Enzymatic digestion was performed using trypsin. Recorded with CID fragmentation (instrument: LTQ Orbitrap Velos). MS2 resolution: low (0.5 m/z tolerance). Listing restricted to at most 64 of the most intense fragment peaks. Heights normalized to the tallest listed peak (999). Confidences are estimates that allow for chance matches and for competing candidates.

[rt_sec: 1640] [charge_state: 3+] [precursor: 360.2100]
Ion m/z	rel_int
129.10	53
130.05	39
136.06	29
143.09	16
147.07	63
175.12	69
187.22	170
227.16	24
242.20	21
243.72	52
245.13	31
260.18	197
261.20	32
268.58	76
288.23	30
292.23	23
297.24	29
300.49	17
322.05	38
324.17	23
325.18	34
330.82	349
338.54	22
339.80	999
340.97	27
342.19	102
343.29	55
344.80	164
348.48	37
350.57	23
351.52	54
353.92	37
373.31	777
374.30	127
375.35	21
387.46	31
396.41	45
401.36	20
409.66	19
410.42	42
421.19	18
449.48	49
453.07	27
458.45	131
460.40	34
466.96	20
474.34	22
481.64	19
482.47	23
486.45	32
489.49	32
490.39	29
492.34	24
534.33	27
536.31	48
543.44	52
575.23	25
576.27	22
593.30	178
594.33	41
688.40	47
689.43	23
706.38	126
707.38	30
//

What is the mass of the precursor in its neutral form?
1077.608 Da. Working: subtract the proton mass 1.00728 from the m/z, then multiply by 3.

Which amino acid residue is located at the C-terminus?
K, lysine.

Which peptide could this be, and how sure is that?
{"YKEDGIILK": "high"}

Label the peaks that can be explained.
129.10: y1-H2O, 147.07: y1, 187.22: y3^2, 242.20: y2-H2O, 243.72: y4^2, 260.18: y2, 292.23: b2, 344.80: b6-H2O^2, 373.31: y3, 374.30: y3 13C, 458.45: y8^2, 486.45: y4, 536.31: b4, 543.44: y5, 593.30: b5, 594.33: b5 13C, 706.38: b6, 707.38: b6 13C

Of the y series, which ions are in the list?
y1, y2, y3, y4, y5 and y8.

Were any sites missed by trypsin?
Number missed: 1, directly after K2.

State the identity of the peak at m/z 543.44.
The ion y5 gives the peak at m/z 543.44; it corresponds to the last 5 residues (GIILK), charge 1+.